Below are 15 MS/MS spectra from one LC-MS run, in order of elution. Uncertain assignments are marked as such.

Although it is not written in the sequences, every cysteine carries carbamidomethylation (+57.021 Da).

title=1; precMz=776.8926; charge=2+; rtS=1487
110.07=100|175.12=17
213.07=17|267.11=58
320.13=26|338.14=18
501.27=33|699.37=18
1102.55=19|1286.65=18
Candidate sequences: {"HEAIFQQPTPGAEK": "90%"}
Theoretical neutral mass: 1551.7682 Da
Error: +1.6 ppm
Neutral mass: 1551.771 Da
Labelled peaks:
H immonium	110.07
b2	267.11
y5	501.27
b3-H2O	320.13
y10	1102.55
y7	699.37
b3	338.14

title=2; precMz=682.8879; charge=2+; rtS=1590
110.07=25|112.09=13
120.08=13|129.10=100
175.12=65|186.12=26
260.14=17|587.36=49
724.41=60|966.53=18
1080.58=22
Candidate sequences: {"VGKNELHGLLER": "90%"}
Theoretical neutral mass: 1363.7572 Da
Error: +3.0 ppm
Neutral mass: 1363.761 Da
Labelled peaks:
a2	129.10
y1	175.12
y6	724.41
y5	587.36
internal-GK	186.12
H immonium	110.07
y9	1080.58
y8	966.53
R-NH3 immonium	112.09

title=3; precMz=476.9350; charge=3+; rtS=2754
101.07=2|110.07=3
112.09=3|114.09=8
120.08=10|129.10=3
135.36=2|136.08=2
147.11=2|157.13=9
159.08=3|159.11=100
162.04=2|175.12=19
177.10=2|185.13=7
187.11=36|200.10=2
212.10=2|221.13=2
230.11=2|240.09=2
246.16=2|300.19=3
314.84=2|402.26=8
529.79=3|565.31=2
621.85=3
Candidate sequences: {"SVLASAAQLADARR": "90%"}
Theoretical neutral mass: 1427.7845 Da
Error: -0.9 ppm
Neutral mass: 1427.783 Da
Labelled peaks:
a2	159.11
b2	187.11
y1	175.12
internal-LA-CO	157.13
y3	402.26
internal-LA	185.13
y12++	621.85
R-NH3 immonium	112.09
y10++	529.79
internal-AS	159.08
b3	300.19
internal-ASA	230.11
internal-ASA-H2O	212.10
internal-AQ	200.10
y11++	565.31
Q immonium	101.07

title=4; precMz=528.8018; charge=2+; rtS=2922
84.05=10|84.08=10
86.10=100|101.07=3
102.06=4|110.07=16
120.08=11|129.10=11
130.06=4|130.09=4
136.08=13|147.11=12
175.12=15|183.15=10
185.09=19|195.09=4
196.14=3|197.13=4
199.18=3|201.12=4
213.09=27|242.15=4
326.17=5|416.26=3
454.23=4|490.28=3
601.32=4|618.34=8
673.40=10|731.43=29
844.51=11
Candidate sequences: {"DPILQETIK": "99%"}
Theoretical neutral mass: 1055.5863 Da
Error: +2.6 ppm
Neutral mass: 1055.589 Da
Labelled peaks:
L/I immonium	86.10
y6	731.43
b2	213.09
a2	185.09
y1	147.11
y7	844.51
y1-H2O	129.10
E-H2O immonium	84.05
K-NH3 immonium	84.08
y5	618.34
b3	326.17
E immonium	102.06
y1-NH3	130.09
y5-NH3	601.32
internal-LQ	242.15
Q immonium	101.07
y4	490.28

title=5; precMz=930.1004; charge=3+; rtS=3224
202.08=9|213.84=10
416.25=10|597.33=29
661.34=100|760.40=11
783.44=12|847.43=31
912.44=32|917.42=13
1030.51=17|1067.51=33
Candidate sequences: {"YERPNAWLNSGGAGTM(ox)GYSVPAAM(ox)GAK": "60%"}
Neutral mass: 2787.279 Da
Labelled peaks:
y7	661.34
y11	1067.51
y9	847.43
y7-CH4SO	597.33
b8	1030.51
b7	917.42
y9-CH4SO	783.44
y8	760.40
internal-NS	202.08

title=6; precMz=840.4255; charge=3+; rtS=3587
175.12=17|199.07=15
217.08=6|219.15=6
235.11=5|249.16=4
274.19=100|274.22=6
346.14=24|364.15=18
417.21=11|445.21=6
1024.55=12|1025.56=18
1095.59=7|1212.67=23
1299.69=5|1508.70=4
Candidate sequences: {"ESFVYIGDTAHSPYGPKPIADVR": "90%"}
Theoretical neutral mass: 2518.2492 Da
Error: +2.2 ppm
Neutral mass: 2518.255 Da
Labelled peaks:
y2	274.19
b3-H2O	346.14
y11	1212.67
b3	364.15
y1	175.12
b2-H2O	199.07
b4-H2O	445.21
b2	217.08
internal-SF	235.11
y12	1299.69

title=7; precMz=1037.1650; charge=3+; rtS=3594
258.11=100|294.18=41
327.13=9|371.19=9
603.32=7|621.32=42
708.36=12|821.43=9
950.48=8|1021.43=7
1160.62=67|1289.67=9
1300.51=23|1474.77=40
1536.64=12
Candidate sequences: {"AGELSMDQDTHDVHVGKEPIELSPTEFK": "90%"}
Theoretical neutral mass: 3108.4710 Da
Error: +0.7 ppm
Neutral mass: 3108.473 Da
Labelled peaks:
b3	258.11
y10	1160.62
y5	621.32
y2	294.18
y13	1474.77
b12	1300.51
y6	708.36
b14	1536.64
b4	371.19
y7	821.43
y11	1289.67
y8	950.48
y5-H2O	603.32

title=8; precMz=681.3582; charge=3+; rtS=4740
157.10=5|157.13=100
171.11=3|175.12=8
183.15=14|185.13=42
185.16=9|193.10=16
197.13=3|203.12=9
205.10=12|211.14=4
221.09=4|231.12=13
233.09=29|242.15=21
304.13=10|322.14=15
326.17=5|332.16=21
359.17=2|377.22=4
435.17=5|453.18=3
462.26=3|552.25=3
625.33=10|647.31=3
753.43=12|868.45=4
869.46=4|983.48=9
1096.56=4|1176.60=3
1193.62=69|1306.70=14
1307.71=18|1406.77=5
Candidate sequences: {"ALGYTMVLPLDDKYSVTR": "99%"}
Theoretical neutral mass: 2041.0554 Da
Error: -1.3 ppm
Neutral mass: 2041.053 Da
Labelled peaks:
a2	157.13
y10	1193.62
b2	185.13
internal-TM	233.09
internal-TMV	332.16
b3	242.15
y11 M+1	1307.71
internal-GY-CO	193.10
internal-GYT	322.14
internal-LP-CO	183.15
y11	1306.70
internal-MV	231.12
internal-TM-CO	205.10
y6	753.43
internal-GYT-H2O	304.13
y5	625.33
internal-MV-CO	203.12
y8	983.48
y1	175.12
internal-PLD	326.17
internal-GY	221.09
y6++	377.22
y7	868.45
y9	1096.56
internal-LP	211.14
internal-GYTM	453.18
y4	462.26
y10-NH3	1176.60
internal-LG	171.11

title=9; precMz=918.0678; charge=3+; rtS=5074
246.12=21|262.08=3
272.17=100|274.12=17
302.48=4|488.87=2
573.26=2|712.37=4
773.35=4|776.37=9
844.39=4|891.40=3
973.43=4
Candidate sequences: {"SWSDYGSLTHQSLDAMEAAEDADPR": "90%"}
Theoretical neutral mass: 2751.1719 Da
Error: +3.5 ppm
Neutral mass: 2751.182 Da
Labelled peaks:
y2	272.17
a2	246.12
b2	274.12
y9	973.43
y7	773.35
y8	844.39
y5	573.26

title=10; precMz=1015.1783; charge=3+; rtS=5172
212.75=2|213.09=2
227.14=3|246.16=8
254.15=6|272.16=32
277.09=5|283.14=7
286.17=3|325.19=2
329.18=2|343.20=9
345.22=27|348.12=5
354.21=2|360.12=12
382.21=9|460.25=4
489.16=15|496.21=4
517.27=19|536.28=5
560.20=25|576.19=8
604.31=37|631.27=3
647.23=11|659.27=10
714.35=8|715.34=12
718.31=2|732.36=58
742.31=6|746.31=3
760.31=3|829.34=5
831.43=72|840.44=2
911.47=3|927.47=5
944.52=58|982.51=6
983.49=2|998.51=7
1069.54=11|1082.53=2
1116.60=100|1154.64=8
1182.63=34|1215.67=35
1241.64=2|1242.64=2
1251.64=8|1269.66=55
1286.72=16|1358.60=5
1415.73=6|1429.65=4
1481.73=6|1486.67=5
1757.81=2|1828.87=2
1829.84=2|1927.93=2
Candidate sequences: {"TVAAGPGPDRFLSPDM(ox)EAVTALVQSGDVAR": "99%"}
Theoretical neutral mass: 3042.5080 Da
Error: +1.6 ppm
Neutral mass: 3042.513 Da
Labelled peaks:
y11	1116.60
y8	831.43
y9	944.52
y7	732.36
b13	1269.66
y6	604.31
y12	1215.67
b12	1182.63
b3	272.16
y3	345.22
internal-PDM(ox)EA	560.20
y5	517.27
internal-PDM(ox)E	489.16
y7-NH3	715.34
internal-PDM(ox)	360.12
b11	1069.54
internal-PDM(ox)EAV	659.27
b5-H2O	382.21
b4	343.20
y7-H2O	714.35
a12	1154.64
y2	246.16
b13-H2O	1251.64
internal-AGPG	283.14
b3-H2O	254.15
b15	1481.73
internal-M(ox)E	277.09
internal-M(ox)EA	348.12
b7-H2O	536.28
y4	460.25
internal-TAL	286.17
b17	1757.81
internal-PD	213.09
b19	1927.93
b4-H2O	325.19
b18	1828.87

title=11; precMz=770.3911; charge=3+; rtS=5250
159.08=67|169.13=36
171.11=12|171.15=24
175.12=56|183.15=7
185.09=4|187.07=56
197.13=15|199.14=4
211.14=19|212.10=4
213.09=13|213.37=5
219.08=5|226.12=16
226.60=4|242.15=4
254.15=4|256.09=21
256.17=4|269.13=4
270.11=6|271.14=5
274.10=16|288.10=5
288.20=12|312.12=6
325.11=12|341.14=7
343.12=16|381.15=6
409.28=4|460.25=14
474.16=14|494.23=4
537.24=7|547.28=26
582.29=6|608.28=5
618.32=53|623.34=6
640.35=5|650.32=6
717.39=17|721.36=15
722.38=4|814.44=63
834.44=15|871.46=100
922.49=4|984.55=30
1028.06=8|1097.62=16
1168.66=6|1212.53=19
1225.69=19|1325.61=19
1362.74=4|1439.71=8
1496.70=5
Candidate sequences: {"DASSMLAGVDHGALLGPVASGVER": "99%"}
Theoretical neutral mass: 2308.1481 Da
Error: +1.4 ppm
Neutral mass: 2308.151 Da
Labelled peaks:
y9	871.46
a2	159.08
y8	814.44
b2	187.07
y1	175.12
y6	618.32
internal-PV-CO	169.13
y10	984.55
y5	547.28
b3-H2O	256.09
b14	1325.61
y13	1225.69
b13	1212.53
y7	717.39
b3	274.10
y11	1097.62
b4-H2O	343.12
internal-PV	197.13
y4	460.25
b5-H2O	474.16
internal-LG	171.11
y12	1168.66
internal-SM	219.08
y14	1362.74
internal-GPV	254.15
internal-LAG	242.15

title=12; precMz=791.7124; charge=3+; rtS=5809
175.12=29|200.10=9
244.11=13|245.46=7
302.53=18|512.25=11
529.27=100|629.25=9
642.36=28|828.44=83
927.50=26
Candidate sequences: {"AQGWEVPDSQSNFVWLPAGER": "90%"}
Theoretical neutral mass: 2372.1186 Da
Error: -1.3 ppm
Neutral mass: 2372.115 Da
Labelled peaks:
y5	529.27
y7	828.44
y1	175.12
y6	642.36
y8	927.50
internal-GW	244.11
y5-NH3	512.25
b2	200.10

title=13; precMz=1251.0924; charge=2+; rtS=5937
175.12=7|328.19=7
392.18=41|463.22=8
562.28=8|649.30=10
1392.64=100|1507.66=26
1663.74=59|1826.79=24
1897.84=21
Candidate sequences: {"LYDIVAYGVDPETSTIDMDEVR": "90%"}
Theoretical neutral mass: 2500.1679 Da
Error: +0.9 ppm
Neutral mass: 2500.170 Da
Labelled peaks:
y12	1392.64
y15	1663.74
b3	392.18
y13	1507.66
y16	1826.79
y17	1897.84
y5	649.30
y1	175.12
internal-DIV	328.19

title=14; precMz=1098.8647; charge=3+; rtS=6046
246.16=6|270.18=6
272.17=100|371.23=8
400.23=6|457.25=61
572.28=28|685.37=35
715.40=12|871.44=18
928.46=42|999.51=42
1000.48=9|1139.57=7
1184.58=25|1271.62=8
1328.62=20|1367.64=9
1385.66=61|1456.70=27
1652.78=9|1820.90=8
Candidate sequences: {"VAVTGPLADDAQTQLGDWAGGSGQAGWLDGQPR": "99%"}
Theoretical neutral mass: 3293.5701 Da
Error: +0.6 ppm
Neutral mass: 3293.572 Da
Labelled peaks:
y2	272.17
y14	1385.66
y4	457.25
y8	928.46
y9	999.51
y6	685.37
y5	572.28
y15	1456.70
y11	1184.58
y13	1328.62
y7	871.44
y14-H2O	1367.64
b4	371.23
y12	1271.62
b18-H2O	1820.90
y3	400.23
b3	270.18

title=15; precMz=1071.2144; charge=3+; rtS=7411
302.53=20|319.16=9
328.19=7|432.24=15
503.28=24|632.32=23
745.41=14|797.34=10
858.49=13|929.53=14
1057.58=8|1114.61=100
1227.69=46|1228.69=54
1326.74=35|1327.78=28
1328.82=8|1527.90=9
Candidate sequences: {"ASGDTHIDAHHTVEDVSIVLGQAILEALGDK": "90%"}
Theoretical neutral mass: 3210.6157 Da
Error: +1.8 ppm
Neutral mass: 3210.621 Da
Labelled peaks:
y11	1114.61
y12 M+1	1228.69
y12	1227.69
y5	503.28
y6	632.32
y4	432.24
y9	929.53
y7	745.41
y8	858.49
b8	797.34
y3	319.16
y10	1057.58

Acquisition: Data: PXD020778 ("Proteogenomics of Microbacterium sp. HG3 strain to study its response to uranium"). Source species: Microbacterium sp. Conditions of this sample: strain: HG3. Proteins were cut into peptides with trypsin. Instrument = Q Exactive HF.